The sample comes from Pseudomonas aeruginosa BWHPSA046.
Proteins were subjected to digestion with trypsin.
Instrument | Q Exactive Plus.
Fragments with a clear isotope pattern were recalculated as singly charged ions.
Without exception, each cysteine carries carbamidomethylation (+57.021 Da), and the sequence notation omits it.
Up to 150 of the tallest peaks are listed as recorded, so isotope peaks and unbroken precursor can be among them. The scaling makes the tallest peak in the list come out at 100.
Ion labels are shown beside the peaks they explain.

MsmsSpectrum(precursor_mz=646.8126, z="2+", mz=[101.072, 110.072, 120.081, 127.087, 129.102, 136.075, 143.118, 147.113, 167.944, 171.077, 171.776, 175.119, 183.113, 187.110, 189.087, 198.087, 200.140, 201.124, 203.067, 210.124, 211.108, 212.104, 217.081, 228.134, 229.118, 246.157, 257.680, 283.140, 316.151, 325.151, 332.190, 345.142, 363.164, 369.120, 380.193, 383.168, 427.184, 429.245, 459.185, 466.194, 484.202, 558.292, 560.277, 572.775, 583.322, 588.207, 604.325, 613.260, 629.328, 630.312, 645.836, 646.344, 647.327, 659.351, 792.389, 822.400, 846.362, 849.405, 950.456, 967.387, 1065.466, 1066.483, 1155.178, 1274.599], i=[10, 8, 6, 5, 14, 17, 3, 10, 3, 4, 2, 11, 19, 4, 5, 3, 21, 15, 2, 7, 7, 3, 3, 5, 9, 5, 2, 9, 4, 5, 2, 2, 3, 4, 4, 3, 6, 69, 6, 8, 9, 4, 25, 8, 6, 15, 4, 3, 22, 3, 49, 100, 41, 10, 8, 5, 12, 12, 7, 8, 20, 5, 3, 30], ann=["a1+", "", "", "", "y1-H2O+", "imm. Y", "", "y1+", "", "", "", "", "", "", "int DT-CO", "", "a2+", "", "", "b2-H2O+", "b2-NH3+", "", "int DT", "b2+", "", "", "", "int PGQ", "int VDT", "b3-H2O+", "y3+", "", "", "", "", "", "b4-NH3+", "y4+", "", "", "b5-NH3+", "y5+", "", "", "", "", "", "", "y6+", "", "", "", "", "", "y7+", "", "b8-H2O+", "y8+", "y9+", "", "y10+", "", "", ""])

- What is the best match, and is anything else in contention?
  1. QVDTGYAEPGQK 0.99